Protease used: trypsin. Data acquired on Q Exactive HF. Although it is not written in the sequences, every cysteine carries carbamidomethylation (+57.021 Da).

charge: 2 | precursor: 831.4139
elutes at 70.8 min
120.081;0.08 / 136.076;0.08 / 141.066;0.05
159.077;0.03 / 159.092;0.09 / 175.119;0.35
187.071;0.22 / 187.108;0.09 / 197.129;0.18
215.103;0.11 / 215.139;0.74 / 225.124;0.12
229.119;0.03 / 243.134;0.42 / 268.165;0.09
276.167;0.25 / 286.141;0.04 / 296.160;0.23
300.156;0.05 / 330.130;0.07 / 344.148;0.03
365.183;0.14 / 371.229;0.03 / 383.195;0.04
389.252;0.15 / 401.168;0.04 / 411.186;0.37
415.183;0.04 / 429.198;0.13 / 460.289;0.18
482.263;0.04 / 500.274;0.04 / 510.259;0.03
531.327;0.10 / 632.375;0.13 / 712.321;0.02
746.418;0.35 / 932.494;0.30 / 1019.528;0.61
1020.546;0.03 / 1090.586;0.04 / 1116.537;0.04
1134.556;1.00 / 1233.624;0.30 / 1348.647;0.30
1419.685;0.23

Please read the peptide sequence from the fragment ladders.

Precursor m/z = 831.4139, charge = 2+, neutral mass = 1660.813 Da.

With water plus a proton (19.018) as the starting point, the y ladder from the C-terminus reads:
y1 175.119: +156.101 = R
y2 276.167: +101.048 = T
y3 389.252: +113.085 = L/I
y4 460.289: +71.037 = A
y5 531.327: +71.038 = A
y6 632.375: +101.048 = T
y7 746.418: +114.043 = N
y8 932.494: +186.076 = W
y9 1019.528: +87.034 = S
y10 1134.556: +115.028 = D
y11 1233.624: +99.068 = V
y12 1348.647: +115.023 = D
y13 1419.685: +71.038 = A
Remainder from the last y ion to MH+: 242.14 = tentatively E + L/I, or K + N, order unknown

Start at 1.007 (a proton) and follow the b series from the N-terminus:
b2 243.134: +242.127 = tentatively E + L/I, or K + N, order unknown
b ion 429.198: +186.064 = tentatively W, or A + D, or E + G, order unknown

The steps fix {242.127}ADVDSWNTAALTR, where a mass stands for residues that they leave open. Read L as L or I.

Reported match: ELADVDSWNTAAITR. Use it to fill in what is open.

EL accounts for the 242.127 gap (calc. 242.127).
Total: 1660.806 Da calculated, 1660.813 Da from the precursor.

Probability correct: 0.99
Peak identities: internal AD-CO = 159.077, Imm-W = 159.092, y1 = 175.119, internal AD = 187.071, internal DV-CO = 187.108, internal DV = 215.103, a2 = 215.139, b2-H2O = 225.124, b2 = 243.134, y2 = 276.167, internal ADV = 286.141, b3-H2O = 296.160, internal LAD = 300.156, internal DVD = 330.130, y3 = 389.252, internal ADVD = 401.168, b4-H2O = 411.186, b4 = 429.198, y4 = 460.289, y5 = 531.327, y6 = 632.375, b7-H2O = 712.321, y7 = 746.418, y8 = 932.494, y9 = 1019.528, y10-H2O = 1116.537, y10 = 1134.556, y11 = 1233.624, y12 = 1348.647, y13 = 1419.685